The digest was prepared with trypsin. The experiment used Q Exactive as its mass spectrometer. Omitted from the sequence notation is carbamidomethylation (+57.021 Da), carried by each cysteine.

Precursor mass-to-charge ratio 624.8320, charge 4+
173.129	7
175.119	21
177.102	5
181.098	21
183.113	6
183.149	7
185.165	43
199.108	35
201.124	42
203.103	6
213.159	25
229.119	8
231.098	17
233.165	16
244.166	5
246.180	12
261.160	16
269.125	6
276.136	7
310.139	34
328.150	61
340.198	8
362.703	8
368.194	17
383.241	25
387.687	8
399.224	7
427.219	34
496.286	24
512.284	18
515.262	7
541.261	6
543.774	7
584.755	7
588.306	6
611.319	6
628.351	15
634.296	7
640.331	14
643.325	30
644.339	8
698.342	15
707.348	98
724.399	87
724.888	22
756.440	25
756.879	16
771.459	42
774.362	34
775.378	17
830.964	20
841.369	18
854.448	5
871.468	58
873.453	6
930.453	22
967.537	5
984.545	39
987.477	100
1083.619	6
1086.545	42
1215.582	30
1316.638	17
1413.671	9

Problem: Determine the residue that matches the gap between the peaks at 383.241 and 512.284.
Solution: It works out to 129.043, which fits glutamate (E) (residue mass 129.043).

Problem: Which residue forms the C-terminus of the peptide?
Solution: K (lysine).

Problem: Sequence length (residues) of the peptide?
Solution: Its length is 23 residues.

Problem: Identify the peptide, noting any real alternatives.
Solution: DLKPGNVFLVPTEVGGVMMEHVK 99%

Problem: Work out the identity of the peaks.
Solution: [(181.098, "internal PT-H2O"), (185.165, "internal LV-CO"), (199.108, "internal PT"), (201.124, "a2"), (203.103, "internal TE-CO"), (213.159, "internal LV"), (229.119, "b2"), (231.098, "internal TE"), (233.165, "internal FL-CO"), (246.180, "y2"), (261.160, "internal FL"), (269.125, "internal PGN"), (310.139, "internal PTE-H2O"), (328.150, "internal PTE"), (362.703, "b7^2"), (368.194, "internal PGNV"), (383.241, "y3"), (387.687, "y6^2"), (427.219, "internal VPTE"), (512.284, "y4"), (515.262, "internal PGNVF"), (541.261, "internal PTEVGG"), (543.774, "y10^2"), (643.325, "y5"), (698.342, "y13-H2O^2"), (707.348, "y13^2"), (724.399, "b7"), (756.879, "y14^2"), (774.362, "y6"), (854.448, "b8-NH3"), (871.468, "b8"), (930.453, "y8"), (984.545, "b9"), (987.477, "y9"), (1083.619, "b10"), (1086.545, "y10"), (1215.582, "y11"), (1316.638, "y12")]

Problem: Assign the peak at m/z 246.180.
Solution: The peak at m/z 246.180 is assigned to y2, which represents the last 2 residues (VK), charge 1+.

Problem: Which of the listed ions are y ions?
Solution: y2, y3, y4, y5, y6, y8, y9, y10, y11, y12, y13 and y14.

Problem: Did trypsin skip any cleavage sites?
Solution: Zero.